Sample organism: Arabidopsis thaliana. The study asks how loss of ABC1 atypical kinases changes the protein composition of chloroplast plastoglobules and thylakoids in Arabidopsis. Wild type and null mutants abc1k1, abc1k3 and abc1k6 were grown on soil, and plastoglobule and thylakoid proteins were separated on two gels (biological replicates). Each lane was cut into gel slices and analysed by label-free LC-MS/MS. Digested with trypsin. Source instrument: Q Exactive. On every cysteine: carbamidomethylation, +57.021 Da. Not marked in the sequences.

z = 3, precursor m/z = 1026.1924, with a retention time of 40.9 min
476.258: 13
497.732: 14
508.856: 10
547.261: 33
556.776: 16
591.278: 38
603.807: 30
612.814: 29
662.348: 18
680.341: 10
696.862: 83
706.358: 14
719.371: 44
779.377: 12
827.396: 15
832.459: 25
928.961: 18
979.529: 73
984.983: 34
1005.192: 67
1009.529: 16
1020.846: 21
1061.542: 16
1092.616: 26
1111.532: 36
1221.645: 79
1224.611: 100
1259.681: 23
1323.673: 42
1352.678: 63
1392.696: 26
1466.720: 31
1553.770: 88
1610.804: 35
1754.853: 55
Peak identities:
y5: 591.278
y6: 719.371
y7: 832.459
y8: 979.529
y9: 1092.616
y10: 1221.645
y11: 1352.678
y12: 1466.720
y13: 1553.770
b9: 1111.532
b10: 1224.611
b10++: 612.814
b11: 1323.673
b11++: 662.348
b14: 1610.804
b9-H2O++: 547.261
b10-H2O++: 603.807
b11-CH4SO: 1259.681
b12-H2O: 1392.696
b12-H2O++: 696.862
Top candidate: VM(+15.99)FERFPSTLVSLSNMEIFIKDNNTK (fairly confident, 90%)
Calculated mass: 3075.5409 Da
Share of listed intensity explained: 74%
Cleavages seen: 12 of 25
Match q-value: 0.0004
Neutral mass: 3075.555 Da